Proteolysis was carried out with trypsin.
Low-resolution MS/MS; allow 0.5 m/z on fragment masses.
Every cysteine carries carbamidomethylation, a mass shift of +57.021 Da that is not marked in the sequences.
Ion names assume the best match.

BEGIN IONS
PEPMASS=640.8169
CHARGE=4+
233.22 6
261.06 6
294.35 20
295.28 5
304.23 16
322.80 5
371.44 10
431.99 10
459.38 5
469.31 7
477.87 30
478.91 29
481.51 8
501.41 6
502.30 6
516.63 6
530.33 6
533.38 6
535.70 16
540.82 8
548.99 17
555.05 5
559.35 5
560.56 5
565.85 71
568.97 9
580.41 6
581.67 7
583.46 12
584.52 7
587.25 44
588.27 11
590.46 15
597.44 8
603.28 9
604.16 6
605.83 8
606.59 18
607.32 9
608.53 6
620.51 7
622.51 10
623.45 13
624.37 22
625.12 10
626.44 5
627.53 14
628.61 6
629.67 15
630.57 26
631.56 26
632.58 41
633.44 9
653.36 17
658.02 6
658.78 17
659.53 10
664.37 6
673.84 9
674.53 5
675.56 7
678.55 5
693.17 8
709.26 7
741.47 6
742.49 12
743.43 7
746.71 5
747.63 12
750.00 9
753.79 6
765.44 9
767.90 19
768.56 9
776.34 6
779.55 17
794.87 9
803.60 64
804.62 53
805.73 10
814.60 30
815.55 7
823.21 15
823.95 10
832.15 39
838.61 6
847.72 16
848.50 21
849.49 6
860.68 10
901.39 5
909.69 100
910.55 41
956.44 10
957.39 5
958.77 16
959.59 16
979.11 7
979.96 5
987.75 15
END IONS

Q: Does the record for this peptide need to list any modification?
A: Nope.

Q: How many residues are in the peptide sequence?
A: The peptide is 23 residues long.

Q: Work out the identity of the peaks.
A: y5+ 587.25 | b5+ 548.99 | b14++ 803.60 | b16++ 909.69 | b17++ 958.77 | b4+ or y9++ 477.87 | y5+ isotope 588.27

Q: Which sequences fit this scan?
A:
  IHNLADYEPNKPVDPNVGPADER (confidence 0.99)